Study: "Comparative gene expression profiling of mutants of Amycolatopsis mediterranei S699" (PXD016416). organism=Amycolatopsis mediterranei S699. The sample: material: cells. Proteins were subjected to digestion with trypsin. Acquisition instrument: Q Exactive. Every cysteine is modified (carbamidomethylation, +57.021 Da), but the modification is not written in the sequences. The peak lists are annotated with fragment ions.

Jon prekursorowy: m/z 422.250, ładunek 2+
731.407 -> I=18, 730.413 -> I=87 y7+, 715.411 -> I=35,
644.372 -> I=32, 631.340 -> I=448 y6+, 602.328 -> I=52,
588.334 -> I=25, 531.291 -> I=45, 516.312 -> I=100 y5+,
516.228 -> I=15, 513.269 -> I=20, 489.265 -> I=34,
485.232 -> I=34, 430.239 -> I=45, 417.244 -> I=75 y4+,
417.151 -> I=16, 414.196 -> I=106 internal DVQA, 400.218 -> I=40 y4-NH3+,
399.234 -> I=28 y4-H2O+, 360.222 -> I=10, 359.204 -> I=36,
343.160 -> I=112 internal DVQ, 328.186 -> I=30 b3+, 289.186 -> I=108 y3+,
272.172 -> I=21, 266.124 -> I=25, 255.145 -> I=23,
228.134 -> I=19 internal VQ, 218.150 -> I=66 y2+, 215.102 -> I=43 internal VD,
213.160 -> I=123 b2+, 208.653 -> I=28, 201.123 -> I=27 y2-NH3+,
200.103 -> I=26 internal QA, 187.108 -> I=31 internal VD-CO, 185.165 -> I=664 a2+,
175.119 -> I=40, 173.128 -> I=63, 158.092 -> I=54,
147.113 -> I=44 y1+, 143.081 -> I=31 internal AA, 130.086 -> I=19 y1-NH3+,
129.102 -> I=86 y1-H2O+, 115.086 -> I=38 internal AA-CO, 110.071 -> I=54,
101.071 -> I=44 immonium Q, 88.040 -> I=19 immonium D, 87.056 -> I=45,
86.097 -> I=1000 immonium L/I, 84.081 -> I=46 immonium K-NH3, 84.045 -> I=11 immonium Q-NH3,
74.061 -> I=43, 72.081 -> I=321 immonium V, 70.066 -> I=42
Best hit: LVDVQAAK
Probability correct: 99%
PTMs: none | Formula: C37H66N10O12 | Matched intensity: 82% | Bonds covered: 7 of 7 | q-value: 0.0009 | Organism: Amycolatopsis mediterranei | Neutral mass: 842.485 Da